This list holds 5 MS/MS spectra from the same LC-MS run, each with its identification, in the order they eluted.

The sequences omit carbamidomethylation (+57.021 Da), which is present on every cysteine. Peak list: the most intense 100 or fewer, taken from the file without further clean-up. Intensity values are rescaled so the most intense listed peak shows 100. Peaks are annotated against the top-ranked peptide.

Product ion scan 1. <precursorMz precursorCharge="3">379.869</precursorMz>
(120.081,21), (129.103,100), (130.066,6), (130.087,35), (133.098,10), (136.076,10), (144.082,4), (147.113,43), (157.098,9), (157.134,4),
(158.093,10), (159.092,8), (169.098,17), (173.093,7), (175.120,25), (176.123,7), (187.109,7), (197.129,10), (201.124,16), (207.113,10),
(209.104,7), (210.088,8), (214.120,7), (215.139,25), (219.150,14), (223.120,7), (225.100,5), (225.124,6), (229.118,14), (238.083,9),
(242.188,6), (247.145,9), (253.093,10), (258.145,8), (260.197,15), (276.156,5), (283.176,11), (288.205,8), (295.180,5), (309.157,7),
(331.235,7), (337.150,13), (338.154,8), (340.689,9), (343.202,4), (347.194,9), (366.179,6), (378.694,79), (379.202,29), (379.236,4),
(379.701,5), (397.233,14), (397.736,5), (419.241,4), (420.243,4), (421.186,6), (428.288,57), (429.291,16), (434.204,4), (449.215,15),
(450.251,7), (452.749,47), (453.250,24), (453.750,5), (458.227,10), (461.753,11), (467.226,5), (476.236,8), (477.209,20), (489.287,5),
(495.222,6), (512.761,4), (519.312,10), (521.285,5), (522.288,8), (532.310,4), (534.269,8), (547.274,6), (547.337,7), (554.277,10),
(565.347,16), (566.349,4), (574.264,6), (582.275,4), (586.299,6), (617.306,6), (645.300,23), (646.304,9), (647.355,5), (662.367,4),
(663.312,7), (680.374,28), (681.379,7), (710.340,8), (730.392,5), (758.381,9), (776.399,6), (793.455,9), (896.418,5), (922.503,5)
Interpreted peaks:
- 147.113: y1
- 276.156: y2
- 347.194: y3
- 476.236: y4
- 547.274: y5
- 710.340: y6
- 896.418: y7
- 512.761: y8^2
- 242.188: b2
- 662.367: b5
- 129.103: y1-18
- 130.087: y1-17
- 258.145: y2-18
- 458.227: y4-18
- 136.076: Y immonium
- 159.092: W immonium
Ranking: {"LKWYAEAEK": 0.99}
PTMs: none | Bond coverage: 8 of 8 | Neutral mass: 1136.585 Da
Probably co-isolated: GGVELDHPALK/3 at m/z 379.21, with b3 214.120, y2 260.197, y3 331.235, y4 428.288, y5 565.347, y6 680.374, y7 793.455, y8 922.503

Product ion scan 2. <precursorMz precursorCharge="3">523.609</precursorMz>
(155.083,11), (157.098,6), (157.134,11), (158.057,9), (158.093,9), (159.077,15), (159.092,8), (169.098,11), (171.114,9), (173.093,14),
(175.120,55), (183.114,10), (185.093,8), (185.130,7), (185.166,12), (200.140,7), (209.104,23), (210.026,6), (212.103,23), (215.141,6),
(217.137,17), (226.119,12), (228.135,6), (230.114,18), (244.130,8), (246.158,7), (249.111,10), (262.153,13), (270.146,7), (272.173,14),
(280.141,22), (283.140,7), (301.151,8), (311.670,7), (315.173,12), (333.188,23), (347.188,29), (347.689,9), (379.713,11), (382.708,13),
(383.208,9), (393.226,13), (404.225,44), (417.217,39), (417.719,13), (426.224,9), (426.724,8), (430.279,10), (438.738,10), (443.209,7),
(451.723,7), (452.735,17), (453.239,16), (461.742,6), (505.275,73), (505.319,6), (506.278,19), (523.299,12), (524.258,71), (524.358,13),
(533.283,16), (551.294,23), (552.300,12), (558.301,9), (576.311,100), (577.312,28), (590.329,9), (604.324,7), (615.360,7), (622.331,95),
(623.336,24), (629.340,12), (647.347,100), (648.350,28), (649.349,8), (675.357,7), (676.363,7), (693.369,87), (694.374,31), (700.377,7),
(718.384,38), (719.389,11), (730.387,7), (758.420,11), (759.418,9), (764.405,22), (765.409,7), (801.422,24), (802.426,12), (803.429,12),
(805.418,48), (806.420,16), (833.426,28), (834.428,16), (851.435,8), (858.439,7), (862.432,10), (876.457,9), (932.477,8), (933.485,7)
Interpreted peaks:
- 175.120: y1
- 262.153: y2
- 333.188: y3
- 404.225: y4
- 505.275: y5
- 576.311: y6
- 647.347: y7
- 718.384: y8
- 805.418: y9
- 876.457: y10
- 209.104: b2
- 280.141: b3
- 393.226: b4
- 551.294: b6
- 622.331: b7
- 311.670: b7^2
- 693.369: b8
- 347.188: b8^2
- 764.405: b9
- 382.708: b9^2
- 851.435: b10
- 426.224: b10^2
- 461.742: b11^2
- 158.093: y1-17
- 558.301: y6-18
- 629.340: y7-18
- 700.377: y8-18
- 858.439: y10-18
- 533.283: b6-18
- 604.324: b7-18
- 675.357: b8-18
- 833.426: b10-18
- 417.217: b10-18^2
- 452.735: b11-18^2
- 523.299: a6
- 155.083: internal-AT-18
- 157.134: internal-AI-28
- 159.077: internal-SA
- 173.093: internal-AT
- 185.130: internal-AI
- 212.103: internal-SAA-18
- 226.119: internal-AAT-18
- 230.114: internal-SAA
- 244.130: internal-AAT
- 301.151: internal-SAAA
- 347.689: b8^2 M+1
- 383.208: b9^2 M+1
- 417.719: b10-18^2 M+1
- 426.724: b10^2 M+1
- 453.239: b11-18^2 M+1
- 506.278: y5 M+1
- 552.300: b6 M+1
- 577.312: y6 M+1
- 623.336: b7 M+1
- 648.350: y7 M+1
- 649.349: y7 M+2
- 694.374: b8 M+1
- 719.389: y8 M+1
- 765.409: b9 M+1
- 806.420: y9 M+1
- 834.428: b10-18 M+1
Ranking: {"AHAISAAAASAAATAASR": 0.99}
PTMs: none | Bond coverage: 15 of 17 | Taxon: Chlamydomonas reinhardtii | Neutral mass: 1567.805 Da

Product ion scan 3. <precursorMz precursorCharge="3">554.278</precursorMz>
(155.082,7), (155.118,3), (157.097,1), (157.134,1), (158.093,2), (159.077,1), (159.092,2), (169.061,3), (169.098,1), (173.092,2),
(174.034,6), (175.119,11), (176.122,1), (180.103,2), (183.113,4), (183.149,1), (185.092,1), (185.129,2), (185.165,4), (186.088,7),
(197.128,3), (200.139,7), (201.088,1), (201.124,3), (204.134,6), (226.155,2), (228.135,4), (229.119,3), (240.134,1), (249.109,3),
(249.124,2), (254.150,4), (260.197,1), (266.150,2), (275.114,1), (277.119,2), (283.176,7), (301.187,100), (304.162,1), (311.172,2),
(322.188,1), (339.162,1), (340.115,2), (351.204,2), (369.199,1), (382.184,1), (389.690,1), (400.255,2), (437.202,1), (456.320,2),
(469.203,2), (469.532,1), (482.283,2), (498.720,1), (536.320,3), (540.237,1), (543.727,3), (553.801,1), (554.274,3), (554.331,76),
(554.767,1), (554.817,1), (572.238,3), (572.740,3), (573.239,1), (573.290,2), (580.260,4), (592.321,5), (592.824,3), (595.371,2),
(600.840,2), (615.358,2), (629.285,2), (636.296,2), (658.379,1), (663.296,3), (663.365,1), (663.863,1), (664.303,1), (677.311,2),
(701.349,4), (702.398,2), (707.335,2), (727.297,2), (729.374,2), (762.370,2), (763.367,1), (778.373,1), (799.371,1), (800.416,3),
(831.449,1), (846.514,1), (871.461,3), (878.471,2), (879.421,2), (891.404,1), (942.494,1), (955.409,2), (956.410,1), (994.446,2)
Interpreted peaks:
- 175.119: y1
- 573.290: y4
- 701.349: y5
- 800.416: y6
- 871.461: y7
- 942.494: y8
- 228.135: b2
- 158.093: y1-17
- 200.139: a2
- 176.122: y1 M+1
Ranking: {"NLFENTAAVQFNHR": 0.90}
PTMs: none | Bond coverage: 7 of 13 | Taxon: Chlamydomonas reinhardtii | Neutral mass: 1659.812 Da

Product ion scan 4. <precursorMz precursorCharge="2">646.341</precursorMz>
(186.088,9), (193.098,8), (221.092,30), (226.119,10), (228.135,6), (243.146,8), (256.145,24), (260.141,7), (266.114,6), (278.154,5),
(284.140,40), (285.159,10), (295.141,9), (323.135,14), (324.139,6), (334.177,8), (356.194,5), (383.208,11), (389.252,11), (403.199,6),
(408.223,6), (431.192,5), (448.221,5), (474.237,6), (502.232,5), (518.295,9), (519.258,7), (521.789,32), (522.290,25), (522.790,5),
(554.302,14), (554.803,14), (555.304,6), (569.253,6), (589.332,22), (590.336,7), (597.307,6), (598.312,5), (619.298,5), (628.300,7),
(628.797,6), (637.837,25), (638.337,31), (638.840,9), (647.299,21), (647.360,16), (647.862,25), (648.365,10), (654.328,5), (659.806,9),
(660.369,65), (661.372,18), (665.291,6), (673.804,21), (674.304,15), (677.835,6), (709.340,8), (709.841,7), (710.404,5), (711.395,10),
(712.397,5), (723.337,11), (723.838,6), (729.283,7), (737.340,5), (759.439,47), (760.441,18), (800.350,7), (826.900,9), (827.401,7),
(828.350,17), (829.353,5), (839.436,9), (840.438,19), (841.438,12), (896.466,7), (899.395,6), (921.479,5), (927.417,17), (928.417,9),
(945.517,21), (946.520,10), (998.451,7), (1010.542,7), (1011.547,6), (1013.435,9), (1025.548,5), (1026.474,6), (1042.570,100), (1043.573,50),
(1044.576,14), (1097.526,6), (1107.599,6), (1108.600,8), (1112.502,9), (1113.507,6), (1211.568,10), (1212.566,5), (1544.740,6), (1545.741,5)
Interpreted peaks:
- 278.154: y2
- 597.307: y5
- 839.436: y7
- 186.088: b2
- 266.114: b3-17
- 323.135: b4-17
- 324.139: b4-17 M+1
Ranking: {"QGPGLELFTAMK": 0.90}
PTMs: none | Bond coverage: 4 of 11 | Neutral mass: 1290.667 Da

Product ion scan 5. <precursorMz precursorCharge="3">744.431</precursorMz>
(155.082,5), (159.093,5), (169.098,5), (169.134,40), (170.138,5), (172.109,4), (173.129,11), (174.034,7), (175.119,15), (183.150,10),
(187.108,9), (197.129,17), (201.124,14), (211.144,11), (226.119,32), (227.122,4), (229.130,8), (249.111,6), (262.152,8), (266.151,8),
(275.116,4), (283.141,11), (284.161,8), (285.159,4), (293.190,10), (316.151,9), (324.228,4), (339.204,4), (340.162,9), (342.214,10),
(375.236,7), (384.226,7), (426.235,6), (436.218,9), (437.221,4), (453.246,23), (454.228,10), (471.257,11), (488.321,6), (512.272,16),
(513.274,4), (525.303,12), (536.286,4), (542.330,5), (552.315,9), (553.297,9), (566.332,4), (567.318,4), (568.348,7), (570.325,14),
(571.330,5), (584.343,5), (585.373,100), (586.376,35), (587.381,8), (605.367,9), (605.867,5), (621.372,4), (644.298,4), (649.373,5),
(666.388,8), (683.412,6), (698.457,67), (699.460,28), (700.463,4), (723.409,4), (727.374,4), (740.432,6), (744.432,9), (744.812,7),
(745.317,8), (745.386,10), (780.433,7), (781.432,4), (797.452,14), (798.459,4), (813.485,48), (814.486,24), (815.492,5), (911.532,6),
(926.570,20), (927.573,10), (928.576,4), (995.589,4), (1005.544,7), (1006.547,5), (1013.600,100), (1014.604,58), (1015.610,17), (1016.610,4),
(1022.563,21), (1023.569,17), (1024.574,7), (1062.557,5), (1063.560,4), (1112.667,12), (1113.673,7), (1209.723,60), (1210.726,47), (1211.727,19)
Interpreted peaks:
- 175.119: y1
- 262.152: y2
- 375.236: y3
- 488.321: y4
- 585.373: y5
- 293.190: y5^2
- 698.457: y6
- 813.485: y7
- 926.570: y8
- 1013.600: y9
- 1112.667: y10
- 1209.723: y11
- 605.367: y11^2
- 187.108: b2
- 471.257: b5
- 570.325: b6
- 683.412: b7
- 740.432: b8
- 797.452: b9
- 1022.563: b11
- 568.348: y5-17
- 995.589: y9-18
- 169.098: b2-18
- 339.204: b4-18
- 453.246: b5-18
- 454.228: b5-17
- 552.315: b6-18
- 553.297: b6-17
- 666.388: b7-17
- 723.409: b8-17
- 780.433: b9-17
- 1005.544: b11-17
- 542.330: a6
- 744.432: p^3
- 155.082: internal-GP
- 169.134: internal-PV-28
- 173.129: internal-SL-28
- 183.150: internal-IP-28
- 197.129: internal-PV
- 201.124: internal-SL
- 211.144: internal-IP
- 226.119: internal-PQ
- 266.151: internal-PVS-18
- 283.141: internal-GPQ
- 284.161: internal-PVS
- 285.159: internal-LGN
- 316.151: internal-SLD
- 324.228: internal-IPL
- 340.162: internal-GGPQ
- 384.226: internal-LGNV
- 512.272: internal-PVSLD
- 170.138: internal-PV-28 M+1
- 227.122: internal-PQ M+1
- 513.274: internal-PVSLD M+1
- 571.330: b6 M+1
- 586.376: y5 M+1
- 587.381: y5 M+2
- 605.867: y11^2 M+1
- 699.460: y6 M+1
- 700.463: y6 M+2
- 781.432: b9-17 M+1
- 798.459: b9 M+1
- 814.486: y7 M+1
- 815.492: y7 M+2
- 927.573: y8 M+1
- 928.576: y8 M+2
- 1006.547: b11-17 M+1
- 1014.604: y9 M+1
- 1015.610: y9 M+2
- 1016.610: y9 M+3
- 1023.569: b11 M+1
- 1024.574: b11 M+2
- 1113.673: y10 M+1
- 1210.726: y11 M+1
- 1211.727: y11 M+2
Ranking: {"VSLGNVLGGPQPVSLDIPLISR": 0.99}
PTMs: none | Bond coverage: 17 of 21 | Taxon: Chlamydomonas reinhardtii | Neutral mass: 2230.271 Da

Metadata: The sample derives from Chlamydomonas reinhardtii. Digestion protease: trypsin. The mass spectrometer was Orbitrap Exploris 480.